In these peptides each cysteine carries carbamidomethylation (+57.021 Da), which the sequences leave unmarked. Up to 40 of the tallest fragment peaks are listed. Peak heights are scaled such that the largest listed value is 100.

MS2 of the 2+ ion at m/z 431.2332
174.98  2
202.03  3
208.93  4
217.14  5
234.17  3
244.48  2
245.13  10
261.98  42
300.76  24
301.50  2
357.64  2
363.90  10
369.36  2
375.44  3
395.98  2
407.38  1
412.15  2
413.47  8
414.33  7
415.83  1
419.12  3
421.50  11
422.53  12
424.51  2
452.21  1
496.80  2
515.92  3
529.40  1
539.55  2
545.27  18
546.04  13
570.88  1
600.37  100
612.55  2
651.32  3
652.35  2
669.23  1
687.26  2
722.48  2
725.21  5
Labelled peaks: 174.98 y1 +R; 375.44 y3 +TV; 600.37 y5 +PQ; 300.76 y5²⁺; 261.98 b2 +FN; 245.13 b2-NH3; 234.17 a2; 422.53 precursor-H2O²⁺
ID: FNPQTVR
Probability correct: 90%
Next best: none in contention
Calculated monoisotopic mass: 860.4505 Da; Bonds covered: 3 of 6; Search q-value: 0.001; Taxon: Akkermansia muciniphila; Precursor neutral mass: 860.452 Da; Order taken from the database: F1-N2, P3-Q4, T5-V6

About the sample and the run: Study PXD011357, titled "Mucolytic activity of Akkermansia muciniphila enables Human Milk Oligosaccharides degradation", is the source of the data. Derived from Akkermansia muciniphila ATCC BAA-835. Experimental condition: strain: Muc T (ATCC BAA-835); material: cells; genotype: wild type; medium: basal medium with 0.5% purified mucin; time: 15 h. The proteins had been digested by trypsin. The fragmentation method was CID, and the measurements were made on LTQ Orbitrap. The fragment scans are low resolution (about ±0.5 m/z).